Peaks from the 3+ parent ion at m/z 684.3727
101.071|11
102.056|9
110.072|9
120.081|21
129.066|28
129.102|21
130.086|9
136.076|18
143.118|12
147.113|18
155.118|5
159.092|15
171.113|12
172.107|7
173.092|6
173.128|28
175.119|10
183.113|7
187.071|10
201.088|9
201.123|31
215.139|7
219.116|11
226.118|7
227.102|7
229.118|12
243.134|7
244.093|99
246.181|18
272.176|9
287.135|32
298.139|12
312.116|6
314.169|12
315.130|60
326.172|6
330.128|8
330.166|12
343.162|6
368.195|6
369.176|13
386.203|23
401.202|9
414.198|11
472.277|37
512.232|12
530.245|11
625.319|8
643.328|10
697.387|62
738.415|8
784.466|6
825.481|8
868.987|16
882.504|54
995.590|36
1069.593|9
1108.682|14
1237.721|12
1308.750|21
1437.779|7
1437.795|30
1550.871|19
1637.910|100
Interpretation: AGDAVSIEAELLGKPQPEVK
P(correct): 0.99
Chemical formula: C90H151N23O31; Precursor mass error: +0.8 ppm; Backbone bonds with an ion: 16 of 19; Source protein: Titin isoform X1 (ttn.1, A0AC58GHJ4); Position in protein: 12495-12514
Peak labels: a2 (101.071); immonium E (102.056); b2 (129.066); y1-H2O (129.102); y1-NH3 (130.086); int(AV-CO) (143.118); y1 (147.113); int(AV) (171.113); int(EA-CO) (173.092); int(SI-CO) (173.128); int(SI-H2O) (183.113); int(DA) (187.071); int(EA) (201.088); int(SI) (201.123); int(IE-CO) (215.139); int(PQ) (226.118); int(PE) (227.102); int(EV) (229.118); int(IE) (243.134); b3 (244.093); y2 (246.181); a4 (287.135); int(EAE-H2O) (312.116); int(IEA) (314.169); b4 (315.130); int(PEV) (326.172); int(EAE) (330.128); int(SIE) (330.166); int(GDAV) (343.162); a5 (386.203); int(SIEA) (401.202); b5 (414.198); y4 (472.277); y6 (697.387); y7 (825.481); y16²⁺ (868.987); y8 (882.504); y9 (995.590); y10 (1108.682); y11 (1237.721); y12 (1308.750); y13 (1437.795); y14 (1550.871); y15 (1637.910)

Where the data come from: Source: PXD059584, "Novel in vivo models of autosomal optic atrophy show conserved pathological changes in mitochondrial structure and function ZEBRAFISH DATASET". Source organism: Danio rerio. The sample: material: larval heads. Digestion enzyme: trypsin. The data come from Q Exactive. These are deconvoluted peaks, so an ion of higher charge, the precursor included, can appear at its 1+ m/z.